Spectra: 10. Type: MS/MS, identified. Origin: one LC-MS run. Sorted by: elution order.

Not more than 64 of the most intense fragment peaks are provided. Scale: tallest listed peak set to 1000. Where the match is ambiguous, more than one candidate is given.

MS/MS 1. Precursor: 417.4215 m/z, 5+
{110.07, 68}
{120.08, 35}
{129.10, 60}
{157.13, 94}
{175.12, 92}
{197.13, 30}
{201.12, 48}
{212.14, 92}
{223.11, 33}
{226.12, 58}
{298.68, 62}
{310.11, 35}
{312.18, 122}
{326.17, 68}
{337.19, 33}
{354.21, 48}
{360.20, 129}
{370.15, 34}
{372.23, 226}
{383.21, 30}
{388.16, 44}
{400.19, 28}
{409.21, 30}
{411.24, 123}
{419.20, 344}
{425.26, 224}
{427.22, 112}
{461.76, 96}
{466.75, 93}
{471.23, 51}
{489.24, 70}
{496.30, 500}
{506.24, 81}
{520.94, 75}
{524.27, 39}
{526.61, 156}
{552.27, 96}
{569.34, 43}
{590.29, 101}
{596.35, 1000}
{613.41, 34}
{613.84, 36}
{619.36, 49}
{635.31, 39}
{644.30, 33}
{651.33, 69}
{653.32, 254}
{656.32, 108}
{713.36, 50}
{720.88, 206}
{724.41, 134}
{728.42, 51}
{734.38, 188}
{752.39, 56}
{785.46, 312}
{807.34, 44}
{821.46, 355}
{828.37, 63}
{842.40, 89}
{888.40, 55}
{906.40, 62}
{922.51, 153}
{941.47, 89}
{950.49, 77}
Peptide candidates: {"ALASYHSQGFVHGDLKPQK": 0.90}
Calculated monoisotopic mass: 2082.0647 Da
Mass error: +3.1 ppm
Share of listed intensity explained: 24%
Peak labels: 110.07 H immonium, 120.08 F immonium, 129.10 y1-H2O, 157.13 a2, 310.11 int HGD, 354.21 y3-H2O, 370.15 int SYH-H2O, 372.23 y3, 388.16 int SYH, 461.76 y8²⁺, 526.61 y14³⁺, 613.41 y5, 720.88 y13²⁺, 728.42 y6, 785.46 y7, 922.51 y8, 941.47 y17-NH3²⁺
Likely co-fragmented peptide: TPVEPEVAIHR (3+, m/z 416.56): 175.12 y1, 312.18 y2, 425.26 y3, 427.22 b4, 496.30 y4, 524.27 b5, 653.32 b6, 752.39 b7, 821.46 y7

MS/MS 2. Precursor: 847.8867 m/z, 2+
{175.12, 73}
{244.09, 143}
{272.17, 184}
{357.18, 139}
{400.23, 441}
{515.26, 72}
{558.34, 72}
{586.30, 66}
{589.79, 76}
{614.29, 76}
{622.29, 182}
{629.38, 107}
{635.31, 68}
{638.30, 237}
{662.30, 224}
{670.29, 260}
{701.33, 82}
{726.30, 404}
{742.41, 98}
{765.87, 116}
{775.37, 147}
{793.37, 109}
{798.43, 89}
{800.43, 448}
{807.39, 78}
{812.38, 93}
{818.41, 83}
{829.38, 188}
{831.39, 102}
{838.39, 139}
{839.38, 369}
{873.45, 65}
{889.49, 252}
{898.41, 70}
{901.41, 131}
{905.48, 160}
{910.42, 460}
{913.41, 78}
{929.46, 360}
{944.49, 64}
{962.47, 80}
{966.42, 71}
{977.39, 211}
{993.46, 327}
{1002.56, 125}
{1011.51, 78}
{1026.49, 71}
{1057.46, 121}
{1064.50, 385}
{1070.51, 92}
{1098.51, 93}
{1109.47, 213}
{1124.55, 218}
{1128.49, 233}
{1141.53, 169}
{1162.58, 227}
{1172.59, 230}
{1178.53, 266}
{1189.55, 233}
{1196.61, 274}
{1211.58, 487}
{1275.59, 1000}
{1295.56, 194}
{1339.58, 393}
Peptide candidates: {"GEGEC[Carbamidomethyl]C[Carbamidomethyl]LFVKDPQR": 0.90}
Calculated monoisotopic mass: 1693.7552 Da
Mass error: +2.1 ppm
Share of listed intensity explained: 14%
Peak labels: 175.12 y1, 244.09 b3, 400.23 y3, 515.26 y4, 742.41 y6, 839.38 parent-NH3²⁺, 889.49 y7, 1002.56 y8, 1295.56 b11

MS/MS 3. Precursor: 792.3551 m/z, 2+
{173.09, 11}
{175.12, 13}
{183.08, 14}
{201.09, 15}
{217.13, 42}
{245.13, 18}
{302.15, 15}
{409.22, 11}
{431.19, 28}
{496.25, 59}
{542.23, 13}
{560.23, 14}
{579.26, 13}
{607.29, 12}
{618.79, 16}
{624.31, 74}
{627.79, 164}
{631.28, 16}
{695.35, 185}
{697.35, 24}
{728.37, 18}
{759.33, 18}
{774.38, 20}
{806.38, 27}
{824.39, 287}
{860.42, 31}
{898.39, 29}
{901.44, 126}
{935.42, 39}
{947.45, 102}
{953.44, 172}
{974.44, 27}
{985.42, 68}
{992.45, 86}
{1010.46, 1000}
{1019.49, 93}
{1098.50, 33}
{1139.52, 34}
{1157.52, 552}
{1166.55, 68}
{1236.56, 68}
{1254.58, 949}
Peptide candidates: {"EAEPFGEEAQSFSR": 0.99}
Calculated monoisotopic mass: 1582.6900 Da
Mass error: +3.6 ppm
Share of listed intensity explained: 84%
Peak labels: 173.09 a2, 175.12 y1, 183.08 b2-H2O, 201.09 b2, 245.13 y2-NH3, 302.15 int PFG, 409.22 y3, 431.19 int EPFG, 496.25 y4, 579.26 y10²⁺, 607.29 y5-NH3, 618.79 y11-H2O²⁺, 624.31 y5, 627.79 y11²⁺, 631.28 b6, 695.35 y6, 806.38 y7-H2O, 824.39 y7, 935.42 y8-H2O, 953.44 y8, 992.45 y9-H2O, 1010.46 y9, 1139.52 y10-H2O, 1157.52 y10, 1236.56 y11-H2O, 1254.58 y11

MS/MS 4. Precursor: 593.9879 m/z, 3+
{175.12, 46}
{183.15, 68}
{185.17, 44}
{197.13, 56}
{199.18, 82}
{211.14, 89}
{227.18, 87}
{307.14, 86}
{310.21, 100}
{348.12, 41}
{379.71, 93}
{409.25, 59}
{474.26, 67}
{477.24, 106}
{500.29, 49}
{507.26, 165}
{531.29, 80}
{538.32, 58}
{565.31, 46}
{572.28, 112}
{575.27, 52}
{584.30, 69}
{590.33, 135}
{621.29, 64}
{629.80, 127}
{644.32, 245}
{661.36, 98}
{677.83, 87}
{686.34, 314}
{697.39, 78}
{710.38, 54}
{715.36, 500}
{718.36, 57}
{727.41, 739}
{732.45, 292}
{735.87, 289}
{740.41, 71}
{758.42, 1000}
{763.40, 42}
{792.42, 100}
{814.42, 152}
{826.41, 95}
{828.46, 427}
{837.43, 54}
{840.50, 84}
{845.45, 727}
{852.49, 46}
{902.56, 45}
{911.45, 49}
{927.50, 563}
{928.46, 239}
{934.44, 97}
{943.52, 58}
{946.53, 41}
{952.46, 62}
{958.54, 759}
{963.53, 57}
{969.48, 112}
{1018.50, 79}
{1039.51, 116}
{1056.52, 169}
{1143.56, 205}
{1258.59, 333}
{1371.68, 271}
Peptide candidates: {"VPLVLDSQNVAHSIC[Carbamidomethyl]K": 0.99}
Calculated monoisotopic mass: 1778.9349 Da
Mass error: +3.9 ppm
Share of listed intensity explained: 35%
Peak labels: 197.13 b2, 307.14 y2, 310.21 b3, 507.26 y4, 538.32 int PLVLD, 572.28 y10²⁺, 629.80 y11²⁺, 644.32 y5, 677.83 y12-NH3²⁺, 686.34 y12²⁺, 715.36 y6, 735.87 y13²⁺, 792.42 y14²⁺, 814.42 y7, 852.49 b8, 911.45 y8-NH3, 928.46 y8, 1039.51 y9-NH3, 1056.52 y9, 1143.56 y10, 1258.59 y11, 1371.68 y12

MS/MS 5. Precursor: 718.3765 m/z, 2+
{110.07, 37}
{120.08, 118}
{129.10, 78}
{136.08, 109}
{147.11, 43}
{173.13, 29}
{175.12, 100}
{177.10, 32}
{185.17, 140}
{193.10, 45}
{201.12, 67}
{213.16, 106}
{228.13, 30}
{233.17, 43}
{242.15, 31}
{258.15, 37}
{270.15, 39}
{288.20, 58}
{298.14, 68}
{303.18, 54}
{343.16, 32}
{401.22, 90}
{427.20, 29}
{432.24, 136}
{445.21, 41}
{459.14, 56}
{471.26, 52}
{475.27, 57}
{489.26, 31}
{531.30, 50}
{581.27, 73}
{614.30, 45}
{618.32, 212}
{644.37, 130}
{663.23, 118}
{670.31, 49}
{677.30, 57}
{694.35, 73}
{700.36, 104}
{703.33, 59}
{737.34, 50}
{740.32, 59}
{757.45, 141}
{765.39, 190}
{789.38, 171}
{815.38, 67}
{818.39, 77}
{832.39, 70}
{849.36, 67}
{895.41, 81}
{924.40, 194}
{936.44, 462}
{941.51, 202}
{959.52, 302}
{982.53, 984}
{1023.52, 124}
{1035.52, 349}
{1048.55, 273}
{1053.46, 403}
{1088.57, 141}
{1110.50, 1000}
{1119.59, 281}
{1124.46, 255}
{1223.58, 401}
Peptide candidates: {"VLLGAGC[Carbamidomethyl]FWGVEK": 0.99}
Calculated monoisotopic mass: 1434.7330 Da
Mass error: +3.8 ppm
Share of listed intensity explained: 27%
Peak labels: 120.08 F immonium, 129.10 y1-H2O, 147.11 y1, 185.17 a2, 213.16 b2, 242.15 int LGA, 258.15 y2-H2O, 432.24 y4, 618.32 y5, 765.39 y6, 1110.50 y10, 1223.58 y11

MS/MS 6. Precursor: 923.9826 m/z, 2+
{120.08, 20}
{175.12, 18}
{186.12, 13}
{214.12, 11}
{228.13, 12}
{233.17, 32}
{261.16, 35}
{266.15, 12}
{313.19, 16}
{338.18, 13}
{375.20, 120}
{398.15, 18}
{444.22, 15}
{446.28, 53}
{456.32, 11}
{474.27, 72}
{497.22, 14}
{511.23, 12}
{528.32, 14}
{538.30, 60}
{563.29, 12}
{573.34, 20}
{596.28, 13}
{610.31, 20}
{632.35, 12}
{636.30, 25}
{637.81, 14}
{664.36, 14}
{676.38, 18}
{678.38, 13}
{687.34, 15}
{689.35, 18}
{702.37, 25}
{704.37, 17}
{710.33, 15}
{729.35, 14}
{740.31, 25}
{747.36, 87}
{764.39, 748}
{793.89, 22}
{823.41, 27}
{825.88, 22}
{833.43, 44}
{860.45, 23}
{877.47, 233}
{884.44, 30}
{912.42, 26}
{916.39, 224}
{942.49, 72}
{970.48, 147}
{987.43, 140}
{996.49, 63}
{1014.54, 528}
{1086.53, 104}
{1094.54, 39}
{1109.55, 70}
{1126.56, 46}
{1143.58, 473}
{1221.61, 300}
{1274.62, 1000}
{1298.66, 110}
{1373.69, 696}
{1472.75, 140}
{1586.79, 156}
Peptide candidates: {"FLNVVMEHIPETVYR": 0.99}
Calculated monoisotopic mass: 1845.9447 Da
Mass error: +3.2 ppm
Share of listed intensity explained: 78%
Peak labels: 120.08 F immonium, 175.12 y1, 186.12 int NV-CO, 214.12 int NV, 228.13 int LN, 233.17 a2, 261.16 b2, 313.19 int NVV, 338.18 y2, 375.20 b3, 398.15 int MEH, 446.28 a4, 474.27 b4, 497.22 int VMEH, 511.23 int MEHI, 538.30 y4, 563.29 y9-H2O²⁺, 573.34 b5, 637.81 y10²⁺, 676.38 a6, 687.34 y11²⁺, 704.37 b6, 747.36 y6-NH3, 764.39 y6, 793.89 y13²⁺, 833.43 b7, 860.45 y7-NH3, 877.47 y7, 942.49 a8, 970.48 b8, 1014.54 y8, 1126.56 y9-NH3, 1143.58 y9, 1274.62 y10, 1373.69 y11, 1472.75 y12, 1586.79 y13

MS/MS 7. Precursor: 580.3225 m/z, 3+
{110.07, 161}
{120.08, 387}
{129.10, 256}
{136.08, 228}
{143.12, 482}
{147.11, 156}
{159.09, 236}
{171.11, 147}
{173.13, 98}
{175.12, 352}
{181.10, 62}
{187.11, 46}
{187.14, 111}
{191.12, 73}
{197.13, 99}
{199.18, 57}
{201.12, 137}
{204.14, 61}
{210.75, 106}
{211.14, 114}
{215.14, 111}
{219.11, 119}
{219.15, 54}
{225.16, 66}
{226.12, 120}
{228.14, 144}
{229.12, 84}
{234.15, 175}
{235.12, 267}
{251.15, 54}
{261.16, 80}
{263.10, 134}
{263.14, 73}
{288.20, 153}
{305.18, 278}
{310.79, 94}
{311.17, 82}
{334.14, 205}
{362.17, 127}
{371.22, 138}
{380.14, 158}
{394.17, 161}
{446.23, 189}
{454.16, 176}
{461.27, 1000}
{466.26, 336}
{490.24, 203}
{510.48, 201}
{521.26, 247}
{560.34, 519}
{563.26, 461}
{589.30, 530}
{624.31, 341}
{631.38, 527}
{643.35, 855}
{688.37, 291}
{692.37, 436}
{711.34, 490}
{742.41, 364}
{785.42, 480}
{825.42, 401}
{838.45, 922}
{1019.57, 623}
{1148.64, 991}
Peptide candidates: {"GIVSPHEFLQAVGVASK": 0.99}
Calculated monoisotopic mass: 1737.9414 Da
Mass error: +2.5 ppm
Share of listed intensity explained: 43%
Peak labels: 110.07 H immonium, 120.08 F immonium, 129.10 y1-H2O, 143.12 a2, 147.11 y1, 171.11 b2, 187.11 int VS, 228.14 int AVG, 234.15 y2, 235.12 int PH, 261.16 int FL, 305.18 y3, 371.22 y8-H2O²⁺, 461.27 y5, 560.34 y6, 624.31 int PHEFL, 631.38 y7, 643.35 y12²⁺, 742.41 y8-NH3, 1148.64 y11

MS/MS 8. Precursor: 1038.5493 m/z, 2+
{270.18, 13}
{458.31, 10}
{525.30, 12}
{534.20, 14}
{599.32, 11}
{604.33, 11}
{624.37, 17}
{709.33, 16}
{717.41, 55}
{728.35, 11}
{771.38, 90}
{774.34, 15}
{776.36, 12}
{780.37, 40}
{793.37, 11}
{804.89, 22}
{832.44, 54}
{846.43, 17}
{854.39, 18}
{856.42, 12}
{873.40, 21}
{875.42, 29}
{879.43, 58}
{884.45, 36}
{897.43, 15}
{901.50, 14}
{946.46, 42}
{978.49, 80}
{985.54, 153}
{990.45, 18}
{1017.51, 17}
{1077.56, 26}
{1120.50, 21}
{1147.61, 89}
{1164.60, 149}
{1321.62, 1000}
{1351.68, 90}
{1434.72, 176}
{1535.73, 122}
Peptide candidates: {"LVGLSATLPNYDDVAVC[Carbamidomethyl]LR": 0.90}
Calculated monoisotopic mass: 2075.0721 Da
Mass error: +5.7 ppm
Share of listed intensity explained: 50%
Peak labels: 270.18 b3, 624.37 b7-H2O, 717.41 y6, 832.44 y7, 1321.62 y11, 1434.72 y12

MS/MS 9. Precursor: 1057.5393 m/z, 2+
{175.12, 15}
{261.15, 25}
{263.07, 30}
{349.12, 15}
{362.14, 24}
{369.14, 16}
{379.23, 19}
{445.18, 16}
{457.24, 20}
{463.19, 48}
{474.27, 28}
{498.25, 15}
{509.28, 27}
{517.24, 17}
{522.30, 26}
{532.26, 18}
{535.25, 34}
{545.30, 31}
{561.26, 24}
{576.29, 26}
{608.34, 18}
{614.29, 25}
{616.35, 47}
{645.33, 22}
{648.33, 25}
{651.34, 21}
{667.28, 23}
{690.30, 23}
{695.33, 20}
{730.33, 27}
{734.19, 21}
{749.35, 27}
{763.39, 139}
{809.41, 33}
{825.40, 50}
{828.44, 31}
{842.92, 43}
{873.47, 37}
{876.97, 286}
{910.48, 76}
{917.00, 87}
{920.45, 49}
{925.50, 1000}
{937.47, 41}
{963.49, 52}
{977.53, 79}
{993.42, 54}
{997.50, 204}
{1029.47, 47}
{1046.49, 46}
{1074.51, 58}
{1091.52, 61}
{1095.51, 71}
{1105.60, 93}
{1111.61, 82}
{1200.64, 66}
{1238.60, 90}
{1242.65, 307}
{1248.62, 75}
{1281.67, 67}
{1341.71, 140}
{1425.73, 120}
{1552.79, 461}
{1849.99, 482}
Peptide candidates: {"TVM[Oxidation]DVGAGSGILSFFAAQAGAK": 0.90}
Calculated monoisotopic mass: 2113.0514 Da
Mass error: +6.0 ppm
Share of listed intensity explained: 18%
Peak labels: 445.18 b4-H2O, 457.24 y5-NH3, 463.19 b4, 474.27 y5, 498.25 b5-CH4SO, 545.30 y6, 616.35 y7, 690.30 b7, 910.48 y9, 997.50 y10, 1552.79 y17

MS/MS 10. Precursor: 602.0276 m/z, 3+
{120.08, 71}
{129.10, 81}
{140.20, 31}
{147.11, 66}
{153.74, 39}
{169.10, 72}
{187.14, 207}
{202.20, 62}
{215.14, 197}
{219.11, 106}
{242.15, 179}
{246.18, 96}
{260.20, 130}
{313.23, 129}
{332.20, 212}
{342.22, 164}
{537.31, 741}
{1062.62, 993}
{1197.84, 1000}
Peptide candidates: {"TLAFLVPAVELLYQVK": 0.90}
Calculated monoisotopic mass: 1803.0546 Da
Mass error: +3.5 ppm
Share of listed intensity explained: 62%
Peak labels: 120.08 F immonium, 129.10 y1-H2O, 147.11 y1, 169.10 int PA, 187.14 a2, 215.14 b2, 219.11 int AF, 246.18 y2, 332.20 int LAF, 537.31 y4, 1062.62 y9

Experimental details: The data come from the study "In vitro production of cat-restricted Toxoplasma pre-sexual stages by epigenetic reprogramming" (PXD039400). Organisms in this study: Homo sapiens and Toxoplasma gondii RH. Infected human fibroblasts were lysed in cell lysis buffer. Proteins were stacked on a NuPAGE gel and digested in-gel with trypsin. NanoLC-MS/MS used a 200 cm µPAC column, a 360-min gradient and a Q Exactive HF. Sample details: strain: RH AP2XII-1 mAID / AP2XI-2 mAID; material: infected human foreskin fibroblast cells; genotype: AP2XII-1 and AP2XI-2 conditional double knockdown (auxin-inducible degron); treatment: indole-3-acetic acid (AP2 depletion); time: 48 h; medium: DMEM with 10% fetal bovine serum. The protease here was trypsin. Instrument used: Q Exactive HF.